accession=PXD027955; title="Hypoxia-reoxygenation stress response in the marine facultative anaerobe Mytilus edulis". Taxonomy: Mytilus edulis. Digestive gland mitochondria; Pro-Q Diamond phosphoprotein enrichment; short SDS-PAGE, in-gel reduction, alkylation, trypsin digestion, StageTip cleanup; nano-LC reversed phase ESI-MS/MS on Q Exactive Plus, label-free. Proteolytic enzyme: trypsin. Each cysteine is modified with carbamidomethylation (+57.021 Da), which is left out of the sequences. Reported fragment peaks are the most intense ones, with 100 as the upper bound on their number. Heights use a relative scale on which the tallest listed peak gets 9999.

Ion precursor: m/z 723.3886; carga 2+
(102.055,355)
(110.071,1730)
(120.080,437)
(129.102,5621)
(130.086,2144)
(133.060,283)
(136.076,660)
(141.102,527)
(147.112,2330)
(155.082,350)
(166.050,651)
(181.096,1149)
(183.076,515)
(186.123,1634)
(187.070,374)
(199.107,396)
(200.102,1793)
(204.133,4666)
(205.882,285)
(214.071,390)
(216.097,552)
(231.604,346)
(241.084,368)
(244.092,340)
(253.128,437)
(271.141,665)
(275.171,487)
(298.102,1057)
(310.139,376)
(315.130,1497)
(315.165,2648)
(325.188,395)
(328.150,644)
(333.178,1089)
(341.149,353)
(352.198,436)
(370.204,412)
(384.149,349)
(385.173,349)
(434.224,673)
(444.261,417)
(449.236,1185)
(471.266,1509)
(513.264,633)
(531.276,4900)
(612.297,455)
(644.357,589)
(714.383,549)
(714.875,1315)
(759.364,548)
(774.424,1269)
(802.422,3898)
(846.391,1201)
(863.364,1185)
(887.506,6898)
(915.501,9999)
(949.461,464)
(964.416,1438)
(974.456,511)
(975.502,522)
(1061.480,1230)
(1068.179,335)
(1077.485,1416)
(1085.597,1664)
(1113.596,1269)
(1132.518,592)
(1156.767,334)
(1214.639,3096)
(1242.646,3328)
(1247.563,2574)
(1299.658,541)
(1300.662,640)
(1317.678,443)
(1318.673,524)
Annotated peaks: 102.055 imm. E; 129.102 y1-H2O; 130.086 y1-NH3; 136.076 imm. Y; 147.112 y1; 181.096 PT-H2O internal; 186.123 y2-H2O; 187.070 EG internal; 199.107 PT internal; 204.133 y2; 310.139 PTE-H2O internal; 315.165 b3; 328.150 PTE internal; 333.178 y3; 385.173 PTEG internal; 434.224 y4; 471.266 b4; 513.264 y5-H2O; 531.276 y5; 644.357 y6; 714.383 p-H2O 2+; 714.875 p-NH3 2+; 774.424 a7; 802.422 b7; 887.506 a8; 915.501 b8; 975.502 y9; 1113.596 b10; 1242.646 b11; 1299.658 b12; 1300.662 b12 iso1
Shortlist:
1. LSNRPAYLPTEGK	99%
Modifications: none
Chemical formula: C64H104N18O20
Calculated monoisotopic mass: 1444.7674 Da
Precursor error: -3.3 ppm
Explained intensity: 65%
From protein: F-actin cross-linking protein (MEDL_7186, A0A8S3Q5J1)
Protein positions: 344-356
Likely co-fragmented peptide: AQDASQSFYSSQK/2 at m/z 723.83, with 200.102 b2; 275.171 y2; 315.130 b3; 449.236 y4; 612.297 y5; 759.364 y6; 846.391 y7; 974.456 y8; 1061.480 y9; 1132.518 y10